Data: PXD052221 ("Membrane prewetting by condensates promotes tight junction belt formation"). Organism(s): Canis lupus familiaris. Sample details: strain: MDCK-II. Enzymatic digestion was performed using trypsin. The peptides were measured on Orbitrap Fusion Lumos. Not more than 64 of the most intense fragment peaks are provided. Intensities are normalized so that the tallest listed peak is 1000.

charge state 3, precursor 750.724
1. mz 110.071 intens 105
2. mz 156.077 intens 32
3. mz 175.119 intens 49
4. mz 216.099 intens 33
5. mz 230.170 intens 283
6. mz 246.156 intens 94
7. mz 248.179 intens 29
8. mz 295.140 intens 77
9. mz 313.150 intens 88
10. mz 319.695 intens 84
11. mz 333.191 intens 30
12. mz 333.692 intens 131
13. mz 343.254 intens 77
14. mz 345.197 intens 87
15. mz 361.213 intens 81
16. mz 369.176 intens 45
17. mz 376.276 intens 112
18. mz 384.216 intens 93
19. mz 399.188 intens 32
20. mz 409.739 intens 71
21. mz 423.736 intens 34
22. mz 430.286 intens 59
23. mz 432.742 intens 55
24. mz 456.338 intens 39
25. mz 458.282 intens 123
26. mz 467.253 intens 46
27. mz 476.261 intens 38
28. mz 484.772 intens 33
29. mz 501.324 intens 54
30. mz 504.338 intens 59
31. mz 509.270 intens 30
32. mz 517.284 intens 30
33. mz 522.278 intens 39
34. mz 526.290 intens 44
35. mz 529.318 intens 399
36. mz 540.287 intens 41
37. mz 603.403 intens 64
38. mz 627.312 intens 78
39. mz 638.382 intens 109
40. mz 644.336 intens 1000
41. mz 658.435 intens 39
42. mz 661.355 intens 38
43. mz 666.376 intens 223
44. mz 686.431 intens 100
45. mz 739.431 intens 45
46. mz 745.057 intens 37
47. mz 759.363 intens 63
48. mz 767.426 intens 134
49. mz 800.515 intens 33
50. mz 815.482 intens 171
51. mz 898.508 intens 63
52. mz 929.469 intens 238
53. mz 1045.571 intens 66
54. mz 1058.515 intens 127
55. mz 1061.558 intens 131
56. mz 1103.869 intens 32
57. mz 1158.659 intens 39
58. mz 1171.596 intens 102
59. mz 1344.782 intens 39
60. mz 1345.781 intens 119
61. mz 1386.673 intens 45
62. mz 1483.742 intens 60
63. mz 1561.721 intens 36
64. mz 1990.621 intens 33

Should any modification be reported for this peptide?
Yes. Reportable: a TMT 6/10/11-plex tag on the N-terminus.

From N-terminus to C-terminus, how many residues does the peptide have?
Residues: 19.

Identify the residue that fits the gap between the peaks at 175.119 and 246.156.
The peaks are 71.037 apart, matching alanine (A) with residue mass 71.037.

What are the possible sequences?
(tmt)-DLAHTPSQLEGLDPATEAR (confident)

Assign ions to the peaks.
m/z 110.071: imm(H)
m/z 175.119: y1
m/z 216.099: int. SQ
m/z 230.170: whole tag
m/z 246.156: y2
m/z 295.140: int. PSQ-H2O
m/z 313.150: int. PSQ
m/z 333.692: b4++
m/z 345.197: b1
m/z 384.216: b5++
m/z 399.188: int. PATE
m/z 423.736: b6-H2O++
m/z 430.286: a2
m/z 432.742: b6++
m/z 458.282: b2
m/z 467.253: b7-H2O++
m/z 476.261: b7++
m/z 501.324: a3
m/z 529.318: b3
m/z 540.287: b8++
m/z 627.312: y6-NH3
m/z 638.382: a4
m/z 644.336: y6
m/z 661.355: b10++
m/z 666.376: b4
m/z 739.431: a5
m/z 759.363: y7
m/z 767.426: b5
m/z 929.469: y9
m/z 1058.515: y10
m/z 1061.558: b8-H2O
m/z 1171.596: y11
m/z 1483.742: y14

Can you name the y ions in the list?
y1, y2, y6, y7, y9, y10, y11 and y14.